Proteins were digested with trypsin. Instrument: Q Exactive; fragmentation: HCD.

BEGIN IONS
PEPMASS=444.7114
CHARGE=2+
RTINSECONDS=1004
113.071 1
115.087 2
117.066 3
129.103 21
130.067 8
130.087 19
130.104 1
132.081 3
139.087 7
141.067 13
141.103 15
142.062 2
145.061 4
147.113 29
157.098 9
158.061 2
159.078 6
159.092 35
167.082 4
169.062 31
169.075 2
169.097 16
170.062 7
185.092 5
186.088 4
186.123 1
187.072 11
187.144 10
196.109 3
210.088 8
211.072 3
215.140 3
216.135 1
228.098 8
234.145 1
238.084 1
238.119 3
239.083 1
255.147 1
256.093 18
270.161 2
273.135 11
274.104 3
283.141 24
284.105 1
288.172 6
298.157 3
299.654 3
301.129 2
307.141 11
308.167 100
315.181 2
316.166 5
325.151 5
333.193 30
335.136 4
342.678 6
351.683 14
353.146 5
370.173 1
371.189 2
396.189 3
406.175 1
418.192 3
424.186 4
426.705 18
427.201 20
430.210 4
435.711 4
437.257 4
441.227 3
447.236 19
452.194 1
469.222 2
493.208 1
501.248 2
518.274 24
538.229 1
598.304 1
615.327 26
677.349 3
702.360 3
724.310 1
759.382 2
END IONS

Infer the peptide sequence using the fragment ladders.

The uncharged mass of the precursor at m/z 444.7114 (2+) is 887.408 Da.

With water plus a proton (19.018) as the starting point, the y ladder from the C-terminus reads:
y1 147.113: +128.095 = K
y2 333.193: +186.080 = W
y3 447.236: +114.043 = N
y4 518.274: +71.038 = A
y5 615.327: +97.053 = P
y6 702.360: +87.033 = S
y7 759.382: +57.022 = G
From: last y ion; to: whole peptide (MH+); difference: 129.03 = E

b ions read from the N-terminal end; the starting point is a proton (1.007):
b ion 187.072: +186.065 = a gap that could be W, or A + D, or E + G
b ion 274.104: +87.032 = S

We match the spectrum to EGSPANWK, calculated mass 887.414 Da.

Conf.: almost certain, 99%
Peak identities:
117.066: int GS-CO
129.103: y1-H2O
130.087: y1-NH3
130.104: y1-H2O iso1
141.103: int PA-CO
145.061: int GS
147.113: y1
157.098: int SP-CO
159.078: a2
159.092: imm W
167.082: int SP-H2O
169.062: b2-H2O
169.097: int PA
185.092: int SP
186.088: int AN
187.072: b2
256.093: b3-H2O
273.135: int NW-CO
274.104: b3
283.141: int PAN
299.654: y5-NH3^2
301.129: int NW
308.167: y5^2
315.181: y2-H2O
316.166: y2-NH3
333.193: y2
342.678: y6-H2O^2
351.683: y6^2
353.146: b4-H2O
370.173: int SPAN
371.189: y7-H2O^2
424.186: b5-H2O
430.210: y3-NH3
435.711: parent-H2O^2
447.236: y3
469.222: int PANW
501.248: y4-NH3
518.274: y4
538.229: b6-H2O
598.304: y5-NH3
615.327: y5
702.360: y6
724.310: b7-H2O
759.382: y7